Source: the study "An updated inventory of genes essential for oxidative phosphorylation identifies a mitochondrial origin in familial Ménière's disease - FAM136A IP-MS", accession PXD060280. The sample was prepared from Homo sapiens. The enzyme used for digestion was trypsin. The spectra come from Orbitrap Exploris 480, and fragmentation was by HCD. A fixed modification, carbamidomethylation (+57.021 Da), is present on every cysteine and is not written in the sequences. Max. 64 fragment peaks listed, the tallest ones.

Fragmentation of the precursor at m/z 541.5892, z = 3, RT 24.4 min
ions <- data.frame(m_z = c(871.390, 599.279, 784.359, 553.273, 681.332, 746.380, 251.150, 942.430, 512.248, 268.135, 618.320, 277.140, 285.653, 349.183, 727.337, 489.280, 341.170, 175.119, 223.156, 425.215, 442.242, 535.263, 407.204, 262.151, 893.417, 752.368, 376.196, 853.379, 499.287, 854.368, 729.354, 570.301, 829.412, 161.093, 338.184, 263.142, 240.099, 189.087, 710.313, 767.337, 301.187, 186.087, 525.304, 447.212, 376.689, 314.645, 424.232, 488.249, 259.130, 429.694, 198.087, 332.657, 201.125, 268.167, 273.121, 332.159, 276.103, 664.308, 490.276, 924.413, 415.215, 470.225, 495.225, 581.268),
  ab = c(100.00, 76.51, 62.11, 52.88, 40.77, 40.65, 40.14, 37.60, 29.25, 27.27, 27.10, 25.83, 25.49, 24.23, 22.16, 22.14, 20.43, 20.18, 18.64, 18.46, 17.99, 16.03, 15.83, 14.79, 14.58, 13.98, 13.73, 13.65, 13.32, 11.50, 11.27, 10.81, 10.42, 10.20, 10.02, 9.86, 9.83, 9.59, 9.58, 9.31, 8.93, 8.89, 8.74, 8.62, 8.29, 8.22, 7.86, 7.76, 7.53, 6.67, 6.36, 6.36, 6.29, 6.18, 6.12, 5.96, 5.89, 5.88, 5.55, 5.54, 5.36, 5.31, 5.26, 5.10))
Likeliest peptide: HLSSQQASGQSYSSR
ID confidence: 99%
Modifications: none | Backbone bonds with an ion: 13 of 14 | Protein: Keratin, type I cytoskeletal 16 (KRT16, P08779) | Protein's organism: Homo sapiens | Precursor neutral mass: 1621.746 Da | Termini: one end was not made by the enzyme | Order not shown by the fragments: H1-L2
Matched peaks: 871.39 -> y8; 599.28 -> y5; 784.36 -> y7; 553.27 -> b5; 681.33 -> b6; 251.15 -> b2; 942.43 -> y9; 512.25 -> y4; 268.14 -> b5-H2O^2; 277.14 -> b5^2; 349.18 -> y3; 727.34 -> y6; 341.17 -> b6^2; 175.12 -> y1; 223.16 -> a2; 425.22 -> b4; 535.26 -> b5-H2O; 407.20 -> b4-H2O; 262.15 -> y2; 752.37 -> b7; 853.38 -> y8-H2O; 854.37 -> y8-NH3; 338.18 -> b3; 710.31 -> y6-NH3; 767.34 -> y7-NH3; 186.09 -> internal GQ; 376.69 -> b7^2; 332.66 -> b6-NH3^2; 201.13 -> internal LS; 273.12 -> internal SGQ; 332.16 -> y3-NH3; 664.31 -> b6-NH3; 924.41 -> y9-H2O; 495.23 -> y4-NH3; 581.27 -> y5-H2O